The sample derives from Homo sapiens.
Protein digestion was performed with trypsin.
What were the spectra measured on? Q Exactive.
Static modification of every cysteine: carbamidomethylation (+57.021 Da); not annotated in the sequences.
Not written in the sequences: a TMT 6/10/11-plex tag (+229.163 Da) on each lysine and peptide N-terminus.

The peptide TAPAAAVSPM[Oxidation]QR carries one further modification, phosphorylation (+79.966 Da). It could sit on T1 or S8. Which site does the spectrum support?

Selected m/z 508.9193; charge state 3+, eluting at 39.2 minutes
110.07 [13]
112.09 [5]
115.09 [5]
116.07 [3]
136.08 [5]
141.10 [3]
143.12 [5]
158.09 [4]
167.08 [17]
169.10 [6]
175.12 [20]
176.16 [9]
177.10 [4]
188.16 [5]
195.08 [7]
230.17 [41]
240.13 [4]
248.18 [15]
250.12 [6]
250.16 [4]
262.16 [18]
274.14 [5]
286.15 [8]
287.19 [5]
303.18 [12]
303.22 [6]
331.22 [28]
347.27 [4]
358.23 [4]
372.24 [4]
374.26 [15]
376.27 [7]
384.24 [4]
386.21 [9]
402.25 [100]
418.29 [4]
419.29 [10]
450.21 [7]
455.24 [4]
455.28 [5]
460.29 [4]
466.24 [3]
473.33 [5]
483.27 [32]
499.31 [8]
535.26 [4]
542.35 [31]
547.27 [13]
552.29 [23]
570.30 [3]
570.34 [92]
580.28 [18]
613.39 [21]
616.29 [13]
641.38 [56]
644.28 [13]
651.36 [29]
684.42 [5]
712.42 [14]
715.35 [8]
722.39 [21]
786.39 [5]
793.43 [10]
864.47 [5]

The signal assigned to b2 at 402.25, b4 at 570.34 and b5 at 641.38 is compatible with S8 and not with T1. The peptide is TAPAAAVS[Phospho]PM[Oxidation]QR; the site is S8.

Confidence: 0.99
Annotation: b2 (402.25); b4 (570.34); b5 (641.38); tag ion (230.17); y4-CH4SO (483.27); a4 (542.35); b1 (331.22); a5 (613.39); y1 (175.12); a2 (374.26); b6 (712.42); y5-H3PO4 (616.29); y4 (547.27); y2 (303.18); y3-CH4SO (386.21); y6-H3PO4 (715.35); y2-NH3 (286.15); b3 (499.31); y3 (450.21); a1 (303.22); int AP (169.10); a6 (684.42); y7-H3PO4 (786.39); imm(R-NH3) (112.09); y4(2+) (274.14); y1-NH3 (158.09); int APA (240.13); b2-H2O (384.24); int AP-CO (141.10)